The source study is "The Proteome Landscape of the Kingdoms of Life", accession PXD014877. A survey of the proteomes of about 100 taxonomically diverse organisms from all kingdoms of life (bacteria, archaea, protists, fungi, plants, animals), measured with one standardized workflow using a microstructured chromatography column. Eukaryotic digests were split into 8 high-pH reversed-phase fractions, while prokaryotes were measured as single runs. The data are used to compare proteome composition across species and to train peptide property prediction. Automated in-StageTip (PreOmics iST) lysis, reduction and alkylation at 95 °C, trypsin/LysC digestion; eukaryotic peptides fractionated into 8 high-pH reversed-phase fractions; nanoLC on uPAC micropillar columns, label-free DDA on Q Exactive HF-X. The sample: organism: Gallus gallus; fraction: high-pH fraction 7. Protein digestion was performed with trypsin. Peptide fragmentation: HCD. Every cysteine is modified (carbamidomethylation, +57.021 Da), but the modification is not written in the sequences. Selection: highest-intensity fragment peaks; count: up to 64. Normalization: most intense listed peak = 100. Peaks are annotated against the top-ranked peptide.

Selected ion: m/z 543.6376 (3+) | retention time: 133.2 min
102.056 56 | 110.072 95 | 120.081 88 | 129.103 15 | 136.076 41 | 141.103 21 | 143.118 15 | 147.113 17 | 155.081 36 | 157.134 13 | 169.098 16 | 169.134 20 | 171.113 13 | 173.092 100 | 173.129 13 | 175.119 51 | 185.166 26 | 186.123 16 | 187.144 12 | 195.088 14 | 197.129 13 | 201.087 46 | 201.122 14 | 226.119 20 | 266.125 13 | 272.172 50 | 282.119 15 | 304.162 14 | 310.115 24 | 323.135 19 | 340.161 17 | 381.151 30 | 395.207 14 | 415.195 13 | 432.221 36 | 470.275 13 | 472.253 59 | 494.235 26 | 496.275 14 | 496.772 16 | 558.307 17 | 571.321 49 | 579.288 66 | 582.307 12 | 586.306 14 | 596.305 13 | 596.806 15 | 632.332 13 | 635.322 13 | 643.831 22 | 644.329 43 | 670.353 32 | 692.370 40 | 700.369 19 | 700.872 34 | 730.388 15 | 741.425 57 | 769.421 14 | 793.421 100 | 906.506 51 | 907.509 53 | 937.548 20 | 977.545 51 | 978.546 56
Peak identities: {"175.119": "y1 +R", "272.172": "y2 +P", "472.253": "y4 +AE", "571.321": "y5 +V", "741.425": "y7 +GL", "937.548": "y9 +PV", "171.113": "b2 +LG", "143.118": "a2", "102.056": "E immonium", "136.076": "Y immonium"}
Candidate sequences:
1. LGSTYVAPVGLVAEPR - 0.90
Modifications: none
Calculated monoisotopic mass: 1627.8934 Da
Matched intensity: 21%
Backbone bonds with an ion: 7 of 15
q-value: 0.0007
Measured neutral mass: 1627.891 Da
Residues the ladder does not order: L1-G2, S3-A7, P8-V9, G10-L11, A13-E14